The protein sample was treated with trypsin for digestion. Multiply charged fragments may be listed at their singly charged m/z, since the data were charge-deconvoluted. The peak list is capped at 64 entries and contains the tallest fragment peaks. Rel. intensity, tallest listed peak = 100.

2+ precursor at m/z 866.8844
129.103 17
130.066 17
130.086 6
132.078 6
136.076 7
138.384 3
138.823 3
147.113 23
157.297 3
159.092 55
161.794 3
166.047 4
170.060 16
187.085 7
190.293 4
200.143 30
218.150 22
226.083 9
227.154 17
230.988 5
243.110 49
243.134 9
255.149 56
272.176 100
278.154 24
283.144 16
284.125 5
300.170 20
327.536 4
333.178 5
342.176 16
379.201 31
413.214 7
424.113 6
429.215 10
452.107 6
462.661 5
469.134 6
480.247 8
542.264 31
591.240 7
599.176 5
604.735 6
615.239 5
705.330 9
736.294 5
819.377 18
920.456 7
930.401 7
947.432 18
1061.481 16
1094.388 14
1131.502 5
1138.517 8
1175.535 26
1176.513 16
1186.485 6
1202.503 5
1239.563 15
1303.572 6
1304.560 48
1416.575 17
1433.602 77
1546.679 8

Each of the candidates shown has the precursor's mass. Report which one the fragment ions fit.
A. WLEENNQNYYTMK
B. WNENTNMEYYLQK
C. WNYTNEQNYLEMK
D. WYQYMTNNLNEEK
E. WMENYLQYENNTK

It is A, WLEENNQNYYTMK. b and y ions matched to peaks: 13 for A, 2 for B, 3 for C, 2 for D and 2 for E.

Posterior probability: 0.99
Peak annotations: 272.176 [a2] | 1433.602 [y11] | 159.092 [immonium W] | 243.110 [internal NQ] | 1304.560 [y10] | 379.201 [y3] | 542.264 [y4] | 278.154 [y2] | 147.113 [y1] | 300.170 [b2] | 947.432 [y7] | 819.377 [y6] | 1416.575 [y11-NH3] | 129.103 [y1-H2O] | 1061.481 [y8] | 429.215 [b3] | 705.330 [y5] | 243.134 [internal LE] | 1546.679 [y12] | 930.401 [y7-NH3] | 136.076 [immonium Y] | 130.086 [y1-NH3]